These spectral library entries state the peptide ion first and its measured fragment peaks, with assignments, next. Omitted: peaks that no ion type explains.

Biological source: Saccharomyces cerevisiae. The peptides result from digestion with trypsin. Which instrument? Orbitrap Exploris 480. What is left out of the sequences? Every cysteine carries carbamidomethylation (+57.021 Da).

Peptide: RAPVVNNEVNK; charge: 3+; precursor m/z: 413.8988
424.266,100 (b4)
396.271,37 (a4)
228.146,29 (b2)
129.103,25 (y1-18)
523.337,22 (b5)
261.156,20 (y2)
147.114,19 (y1)
717.357,17 (y6)
358.139,12 (internal NNE)
130.087,10 (y1-17)
495.343,10 (a5)
700.333,9 (y6-17)
244.129,8 (y2-17)
102.056,8 (immonium E)
229.094,7 (internal NN)
214.120,7 (internal VN)
603.317,7 (y5)
Estimated confidence: 0.99